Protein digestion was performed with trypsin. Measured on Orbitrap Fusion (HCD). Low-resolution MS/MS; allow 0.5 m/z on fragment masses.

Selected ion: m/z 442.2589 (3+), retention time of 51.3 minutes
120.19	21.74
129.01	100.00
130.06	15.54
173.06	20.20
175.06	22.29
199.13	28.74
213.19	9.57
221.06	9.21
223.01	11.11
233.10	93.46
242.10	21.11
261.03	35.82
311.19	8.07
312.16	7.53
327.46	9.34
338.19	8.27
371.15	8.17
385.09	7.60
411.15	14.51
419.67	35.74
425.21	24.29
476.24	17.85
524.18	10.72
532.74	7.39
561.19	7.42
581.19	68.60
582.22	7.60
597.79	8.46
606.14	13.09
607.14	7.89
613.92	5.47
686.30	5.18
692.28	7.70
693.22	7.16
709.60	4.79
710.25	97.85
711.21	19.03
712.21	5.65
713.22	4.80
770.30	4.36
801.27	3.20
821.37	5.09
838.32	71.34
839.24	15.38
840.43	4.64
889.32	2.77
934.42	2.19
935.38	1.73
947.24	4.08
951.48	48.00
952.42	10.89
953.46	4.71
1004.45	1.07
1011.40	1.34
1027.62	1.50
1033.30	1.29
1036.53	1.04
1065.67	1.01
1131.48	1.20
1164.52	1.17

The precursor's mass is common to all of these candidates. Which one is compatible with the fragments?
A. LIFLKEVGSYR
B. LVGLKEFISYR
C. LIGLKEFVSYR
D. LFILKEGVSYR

D
b and y ions with a match: 12 for A, 5 for B, 8 for C and 15 for D.

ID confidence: 99%
Fragment ions:
m/z 120.19: imm F
m/z 175.06: y1
m/z 213.19: y3++
m/z 233.10: a2
m/z 261.03: b2
m/z 338.19: y2
m/z 411.15: y7-NH3++ or y7-H2O++
m/z 419.67: y7++
m/z 425.21: y3
m/z 476.24: y8++
m/z 524.18: y4
m/z 532.74: y9++
m/z 581.19: y5
m/z 582.22: y5 isotope
m/z 597.79: y10-NH3++ or y10-H2O++
m/z 606.14: y10++
m/z 692.28: y6-H2O
m/z 710.25: y6
m/z 711.21: y6 isotope
m/z 801.27: b7
m/z 821.37: y7-NH3
m/z 838.32: y7
m/z 839.24: y7 isotope
m/z 934.42: y8-NH3
m/z 951.48: y8
m/z 952.42: y8 isotope